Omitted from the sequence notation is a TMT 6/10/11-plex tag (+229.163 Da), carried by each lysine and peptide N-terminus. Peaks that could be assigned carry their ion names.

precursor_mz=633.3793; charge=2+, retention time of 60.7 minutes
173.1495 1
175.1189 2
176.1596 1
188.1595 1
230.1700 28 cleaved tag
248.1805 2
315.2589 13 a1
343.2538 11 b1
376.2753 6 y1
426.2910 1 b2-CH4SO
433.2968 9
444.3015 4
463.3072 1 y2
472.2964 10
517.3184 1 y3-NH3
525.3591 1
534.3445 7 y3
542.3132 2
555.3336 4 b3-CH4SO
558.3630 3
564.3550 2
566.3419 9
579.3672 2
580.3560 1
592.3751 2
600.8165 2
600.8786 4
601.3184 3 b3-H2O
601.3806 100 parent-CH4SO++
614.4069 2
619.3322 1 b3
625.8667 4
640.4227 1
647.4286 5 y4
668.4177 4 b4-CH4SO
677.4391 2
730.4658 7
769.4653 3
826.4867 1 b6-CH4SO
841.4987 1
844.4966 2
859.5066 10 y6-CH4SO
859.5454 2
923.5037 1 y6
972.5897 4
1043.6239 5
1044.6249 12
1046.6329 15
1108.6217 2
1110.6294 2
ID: LM[Oxidation]ELASK (prob. 50%); alternatively IM[Oxidation]ELASK (prob. 50%)

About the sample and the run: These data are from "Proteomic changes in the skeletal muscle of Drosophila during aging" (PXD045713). The specimen is from Drosophila melanogaster. Recorded for this sample: run type: fraction series; strain: w1118; material: thorax (skeletal muscle), male; mixed conditions: age 1 week and 8 weeks; fraction: 9. Protease used: trypsin. Note that the data were acquired on Orbitrap Fusion with HCD fragmentation.